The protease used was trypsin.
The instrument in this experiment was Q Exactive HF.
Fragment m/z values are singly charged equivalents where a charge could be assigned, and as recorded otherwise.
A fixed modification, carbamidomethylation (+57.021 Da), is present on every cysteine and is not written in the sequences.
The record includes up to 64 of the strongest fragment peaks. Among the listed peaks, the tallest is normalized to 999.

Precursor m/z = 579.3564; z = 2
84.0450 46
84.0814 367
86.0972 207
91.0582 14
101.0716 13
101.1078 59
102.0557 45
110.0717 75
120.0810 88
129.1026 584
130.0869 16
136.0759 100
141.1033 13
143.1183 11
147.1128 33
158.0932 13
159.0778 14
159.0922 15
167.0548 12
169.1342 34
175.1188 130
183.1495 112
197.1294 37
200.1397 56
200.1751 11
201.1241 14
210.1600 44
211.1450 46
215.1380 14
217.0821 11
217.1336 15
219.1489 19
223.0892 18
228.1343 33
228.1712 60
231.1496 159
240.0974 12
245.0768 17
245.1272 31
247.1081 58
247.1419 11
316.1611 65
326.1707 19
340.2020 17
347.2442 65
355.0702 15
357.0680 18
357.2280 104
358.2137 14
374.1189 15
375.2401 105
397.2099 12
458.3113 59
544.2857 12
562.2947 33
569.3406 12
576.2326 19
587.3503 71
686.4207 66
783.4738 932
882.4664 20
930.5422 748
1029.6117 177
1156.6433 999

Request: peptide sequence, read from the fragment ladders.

From precursor m/z 579.3564 and charge 2+, the neutral mass comes to 1156.698 Da.

Reading the y ions from the C-terminus, with water plus a proton (19.018) as the start:
y1 175.1188: +156.1010 = R
y? 458.3113: +283.1925 = an unresolved gap
y? 587.3503: +129.0390 = E
y? 686.4207: +99.0704 = V
y? 783.4738: +97.0531 = P
y? 930.5422: +147.0684 = F
y? 1029.6117: +99.0695 = V
Step from the last y ion to MH+: 128.09 = K

b series | from N-terminus | start H+ (1.007):
b2 228.1712: +227.1639 = a gap that fits K + V (order open)
b3 375.2401: +147.0689 = F

Combined: KVFPVE<gap 283.1925>R. These steps give only the mass of each gap.

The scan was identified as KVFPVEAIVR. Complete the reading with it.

283.1925: AIV, 283.190 by calculation
Whole peptide: calculated 1156.697 Da, measured 1156.698.

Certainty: 0.99
Explained peaks: 84.0450: immonium E-H2O, 84.0814: immonium K-NH3, 86.0972: immonium L/I, 101.1078: a1+, 102.0557: immonium E, 120.0810: immonium F, 158.0932: y1-NH3+, 169.1342: int. PV-CO, 175.1188: y1+, 197.1294: int. PV, 200.1751: a2+, 210.1600: b2-H2O+, 211.1450: b2-NH3+, 217.1336: int. FP-CO, 228.1712: b2+, 245.1272: int. FP, 326.1707: int. PVE, 347.2442: a3+, 357.2280: b3-H2O+, 358.2137: b3-NH3+, 375.2401: b3+, 397.2099: int. PVEA, 458.3113: y4+, 569.3406: y5-H2O+, 587.3503: y5+, 686.4207: y6+, 783.4738: y7+, 930.5422: y8+, 1029.6117: y9+